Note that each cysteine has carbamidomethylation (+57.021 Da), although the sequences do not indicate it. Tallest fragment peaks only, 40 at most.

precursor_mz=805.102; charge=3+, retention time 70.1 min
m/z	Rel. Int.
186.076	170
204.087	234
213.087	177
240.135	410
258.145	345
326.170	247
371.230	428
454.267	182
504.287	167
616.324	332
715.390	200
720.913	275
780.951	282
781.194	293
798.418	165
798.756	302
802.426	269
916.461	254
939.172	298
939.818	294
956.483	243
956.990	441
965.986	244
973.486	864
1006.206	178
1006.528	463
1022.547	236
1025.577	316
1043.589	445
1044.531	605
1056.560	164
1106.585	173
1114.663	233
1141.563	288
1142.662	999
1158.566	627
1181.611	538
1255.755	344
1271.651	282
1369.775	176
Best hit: (carb)-TIILSRQTSVLNAGNSVFNHAK (confidence 99%)
Modified residues: carbamylation on the N-terminus
Bond coverage: 11 of 21
Source protein: Highly divergent homeobox (HDX, Q7Z353)
Location: 173-194
Observed mass: 2412.284 Da
Order taken from the database: T1-I2, L4-S9, F18-K22
Annotation:
- 616.324: y5
- 715.390: y6
- 802.426: y7
- 916.461: y8
- 973.486: y9
- 1044.531: y10
- 1158.566: y11
- 1271.651: y12
- 258.145: b2
- 371.230: b3
- 1043.589: b9
- 1142.662: b10
- 1255.755: b11
- 1369.775: b12
- 720.913: b13++
- 956.483: y18-H2O++
- 956.990: y18-NH3++
- 240.135: b2-H2O
- 1025.577: b9-H2O
- 1114.663: a10

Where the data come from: The sample comes from Homo sapiens. Recorded for this sample: strain: U2OS; treatment: untreated; time: 0 h; extract: His10-SUMO-2 conjugate purification (denaturing). The protease here was trypsin. The fragments were produced by HCD.